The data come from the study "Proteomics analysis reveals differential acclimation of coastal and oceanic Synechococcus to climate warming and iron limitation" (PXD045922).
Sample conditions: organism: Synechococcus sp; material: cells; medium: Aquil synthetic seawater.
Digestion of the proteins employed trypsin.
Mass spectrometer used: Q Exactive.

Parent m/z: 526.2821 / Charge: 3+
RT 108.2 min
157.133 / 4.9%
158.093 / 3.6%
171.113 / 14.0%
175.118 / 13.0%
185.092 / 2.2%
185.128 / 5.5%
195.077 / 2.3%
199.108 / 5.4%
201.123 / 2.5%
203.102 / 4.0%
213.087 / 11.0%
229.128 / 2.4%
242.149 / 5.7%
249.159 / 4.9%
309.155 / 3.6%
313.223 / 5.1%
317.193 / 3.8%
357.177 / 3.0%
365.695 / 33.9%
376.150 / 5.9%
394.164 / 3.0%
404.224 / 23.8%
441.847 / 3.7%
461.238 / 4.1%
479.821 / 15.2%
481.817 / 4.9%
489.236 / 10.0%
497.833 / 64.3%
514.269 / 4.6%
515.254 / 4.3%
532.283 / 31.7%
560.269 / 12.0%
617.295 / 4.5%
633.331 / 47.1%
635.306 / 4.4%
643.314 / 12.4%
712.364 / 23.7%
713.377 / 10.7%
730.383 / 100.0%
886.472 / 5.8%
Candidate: ETYIALGVPTQSAAR
Est. probability: 99%
Modifications: none | Molecular formula: C69H113N19O23 | Theoretical neutral mass: 1575.8257 Da | Precursor error: -0.8 ppm | Intensity explained: 67% | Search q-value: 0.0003 | Residues the ladder does not order: E1-Y3, I4-L6, G7-V8
Peaks accounted for: internal IA-28 at 157.13 | y1-17 at 158.09 | internal LG at 171.11 | y1 at 175.12 | internal IA at 185.13 | internal PT at 199.11 | a2 at 203.10 | b2-18 at 213.09 | y2-17 at 229.13 | internal ALG at 242.15 | y3 at 317.19 | y7^2 at 365.70 | b3-18 at 376.15 | b3 at 394.16 | y4 at 404.22 | b4-18 at 489.24 | y5-18 at 514.27 | y5-17 at 515.25 | y5 at 532.28 | b5-18 at 560.27 | y6 at 633.33 | y7 at 730.38 | y9 at 886.47